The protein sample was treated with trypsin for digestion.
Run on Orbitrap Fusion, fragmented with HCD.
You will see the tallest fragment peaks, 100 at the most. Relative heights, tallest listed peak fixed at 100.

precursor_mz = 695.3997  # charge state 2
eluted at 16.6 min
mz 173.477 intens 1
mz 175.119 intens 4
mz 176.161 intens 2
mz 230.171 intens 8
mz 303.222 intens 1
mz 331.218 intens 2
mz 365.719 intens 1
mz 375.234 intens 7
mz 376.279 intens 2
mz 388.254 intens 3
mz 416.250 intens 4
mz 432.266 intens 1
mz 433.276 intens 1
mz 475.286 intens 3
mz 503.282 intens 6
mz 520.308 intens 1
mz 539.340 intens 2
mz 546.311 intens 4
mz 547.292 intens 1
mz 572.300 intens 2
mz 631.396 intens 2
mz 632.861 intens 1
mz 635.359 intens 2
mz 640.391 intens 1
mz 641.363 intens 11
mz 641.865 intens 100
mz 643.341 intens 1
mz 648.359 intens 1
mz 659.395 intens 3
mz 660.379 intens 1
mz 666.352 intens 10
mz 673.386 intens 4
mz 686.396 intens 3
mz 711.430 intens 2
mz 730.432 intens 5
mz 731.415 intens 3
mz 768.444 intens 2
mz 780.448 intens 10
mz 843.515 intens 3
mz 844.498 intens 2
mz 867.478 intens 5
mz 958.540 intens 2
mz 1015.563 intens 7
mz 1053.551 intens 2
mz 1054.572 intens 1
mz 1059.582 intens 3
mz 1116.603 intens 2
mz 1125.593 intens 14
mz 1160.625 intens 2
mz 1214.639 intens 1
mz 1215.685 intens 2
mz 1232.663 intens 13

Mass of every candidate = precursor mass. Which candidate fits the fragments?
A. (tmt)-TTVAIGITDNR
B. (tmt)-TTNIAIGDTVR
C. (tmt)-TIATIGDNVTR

Option B. b and y ions matched: 6 for A, 17 for B and 6 for C.

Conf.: 0.99
Peak assignments: 230.17 tag ion, 375.23 y3, 1015.56 b8, 730.43 b5, 175.12 y1, 546.31 b3, 686.40 p-H2O^2, 843.52 b6, 1059.58 y10, 731.42 y7, 659.40 b4, 331.22 b1, 1116.60 b9, 844.50 y8, 958.54 y9, 631.40 a4, 1215.69 b10, 643.34 y6-NH3, 547.29 y5, 432.27 b2, 660.38 y6, 303.22 a1